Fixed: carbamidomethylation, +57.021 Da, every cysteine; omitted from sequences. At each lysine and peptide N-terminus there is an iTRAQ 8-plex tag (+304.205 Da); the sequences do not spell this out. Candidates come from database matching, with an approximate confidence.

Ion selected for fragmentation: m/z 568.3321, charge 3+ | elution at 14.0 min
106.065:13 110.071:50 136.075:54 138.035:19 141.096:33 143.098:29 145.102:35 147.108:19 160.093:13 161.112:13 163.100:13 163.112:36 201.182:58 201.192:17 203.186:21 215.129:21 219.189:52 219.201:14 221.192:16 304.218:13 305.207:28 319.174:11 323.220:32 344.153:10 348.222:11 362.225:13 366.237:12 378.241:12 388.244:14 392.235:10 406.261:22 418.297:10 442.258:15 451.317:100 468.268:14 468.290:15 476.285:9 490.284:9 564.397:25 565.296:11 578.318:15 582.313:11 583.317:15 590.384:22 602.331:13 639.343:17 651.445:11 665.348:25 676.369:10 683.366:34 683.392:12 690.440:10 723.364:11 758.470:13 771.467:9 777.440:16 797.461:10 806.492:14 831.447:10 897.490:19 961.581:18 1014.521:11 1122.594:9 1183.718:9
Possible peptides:
1. YGGTITNQIK: high
Mods: only the fixed ones; Molecular formula: C62[13C]14H127N19[15N]2O22; Calculated mass: 1701.9875 Da; Error: -7.6 ppm; Share of listed intensity explained: 27%; Backbone bonds with an ion: 6 of 9; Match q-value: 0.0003; Observed mass: 1701.974 Da; Order not shown by the fragments: I5-T6, N7-Q8
Peaks accounted for: 451.317 y1; 136.075 imm Y; 683.366 b4; 305.207 intact tag; 665.348 b4-H2O; 564.397 y2; 897.490 b6; 806.492 y4; 468.268 b1; 582.313 b3; 344.153 int. TNQ; 1122.594 b8-NH3

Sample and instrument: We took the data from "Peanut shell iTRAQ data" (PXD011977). Sample: Arachis hypogaea. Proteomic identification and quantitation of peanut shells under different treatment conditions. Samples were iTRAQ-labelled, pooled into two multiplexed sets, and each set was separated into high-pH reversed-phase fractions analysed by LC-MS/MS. Recorded for this sample: run type: fraction series; material: shell; extract: high-pH reversed-phase peptide fraction; itraq channels: mixed treatment conditions. The sample was digested using trypsin. Analysis was carried out on TripleTOF 5600.